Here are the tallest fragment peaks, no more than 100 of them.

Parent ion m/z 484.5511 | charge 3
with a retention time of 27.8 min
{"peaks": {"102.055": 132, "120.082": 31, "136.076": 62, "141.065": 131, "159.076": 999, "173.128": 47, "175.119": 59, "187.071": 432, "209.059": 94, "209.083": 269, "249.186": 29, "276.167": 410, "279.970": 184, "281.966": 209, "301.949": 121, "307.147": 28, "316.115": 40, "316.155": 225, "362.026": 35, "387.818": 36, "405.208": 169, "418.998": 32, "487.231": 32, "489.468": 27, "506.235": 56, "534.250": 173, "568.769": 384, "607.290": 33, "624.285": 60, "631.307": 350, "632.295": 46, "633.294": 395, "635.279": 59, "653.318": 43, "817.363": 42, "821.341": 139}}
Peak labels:
mz,ion
159.076,a2
187.071,b2
276.167,y2
633.294,y10^2
568.769,y9^2
631.307,y5
316.155,y5^2
534.250,y4
405.208,y3
821.341,b7
102.055,immonium E
136.076,immonium Y
624.285,y10-H2O^2
635.279,b5
175.119,y1
506.235,internal EYRG
817.363,y7
316.115,b3
487.231,y8^2
307.147,y5-H2O^2
Sequence: DAEYRGEPEETR
Estimated confidence: high, 99%
Formula: C59H90N18O25; Mass error: -0.7 ppm; Bond coverage: 9 of 11; Measured neutral mass: 1450.631 Da

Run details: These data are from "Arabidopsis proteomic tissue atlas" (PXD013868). Sample source (organism): Arabidopsis thaliana. Recorded for this sample: strain: Columbia-0; genotype: wild type. Enzyme: trypsin. Precursors were fragmented using HCD; instrument: Q Exactive HF.